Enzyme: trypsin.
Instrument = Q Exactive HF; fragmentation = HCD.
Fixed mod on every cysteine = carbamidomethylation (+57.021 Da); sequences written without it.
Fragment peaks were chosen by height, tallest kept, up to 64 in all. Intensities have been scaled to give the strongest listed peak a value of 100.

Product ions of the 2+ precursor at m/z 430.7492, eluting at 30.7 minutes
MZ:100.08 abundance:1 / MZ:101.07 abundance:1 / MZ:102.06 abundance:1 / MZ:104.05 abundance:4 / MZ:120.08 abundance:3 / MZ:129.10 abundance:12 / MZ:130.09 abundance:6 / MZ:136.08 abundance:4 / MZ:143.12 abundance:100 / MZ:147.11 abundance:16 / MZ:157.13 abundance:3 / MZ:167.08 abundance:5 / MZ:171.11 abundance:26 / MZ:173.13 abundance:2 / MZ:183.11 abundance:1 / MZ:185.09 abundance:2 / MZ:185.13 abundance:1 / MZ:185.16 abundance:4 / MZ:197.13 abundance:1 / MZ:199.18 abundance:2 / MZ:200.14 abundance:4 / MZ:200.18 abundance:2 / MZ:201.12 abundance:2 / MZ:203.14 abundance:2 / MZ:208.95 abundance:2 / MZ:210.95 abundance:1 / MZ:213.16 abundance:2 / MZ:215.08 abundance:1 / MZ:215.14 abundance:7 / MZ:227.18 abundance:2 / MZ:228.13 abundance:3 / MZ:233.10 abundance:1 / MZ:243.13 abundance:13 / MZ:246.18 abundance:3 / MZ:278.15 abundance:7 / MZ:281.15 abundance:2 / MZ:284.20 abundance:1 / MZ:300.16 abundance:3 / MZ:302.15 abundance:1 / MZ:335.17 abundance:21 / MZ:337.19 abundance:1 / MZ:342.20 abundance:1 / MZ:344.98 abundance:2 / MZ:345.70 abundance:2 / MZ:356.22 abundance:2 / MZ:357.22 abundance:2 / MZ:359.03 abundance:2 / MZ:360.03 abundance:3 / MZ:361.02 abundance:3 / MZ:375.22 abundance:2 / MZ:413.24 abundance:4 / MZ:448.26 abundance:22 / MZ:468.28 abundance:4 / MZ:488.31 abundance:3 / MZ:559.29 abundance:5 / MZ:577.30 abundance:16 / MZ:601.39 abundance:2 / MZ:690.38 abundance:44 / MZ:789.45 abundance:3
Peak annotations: 147.11 is y(1) +K; 278.15 is y(2) +M; 335.17 is y(3) +G; 448.26 is y(4) +I; 577.30 is y(5) +E; 690.38 is y(6) +L; 345.70 is y(6)++; 789.45 is y(7) +V; 171.11 is b(2) +AV; 284.20 is b(3) +L; 413.24 is b(4) +E; 129.10 is y(1)-H2O; 130.09 is y(1)-NH3; 559.29 is y(5)-H2O; 337.19 is y(6)-NH3++; 143.12 is a(2); 185.16 is internal-VL-CO; 213.16 is internal-VL; 215.14 is internal-LE-CO; 243.13 is internal-LE; 300.16 is internal-EIG; 302.15 is internal-IGM; 342.20 is internal-VLE; 356.22 is internal-LEI; 102.06 is immonium E; 104.05 is immonium M
Suggested sequence: AVLEIGMK
Confidence: 0.99
PTMs: none
Molecular formula: C38H69N9O11S
Monoisotopic mass: 859.4837 Da
Precursor error: +0.1 ppm
Bonds covered: 7 of 7
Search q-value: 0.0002
Precursor neutral mass: 859.484 Da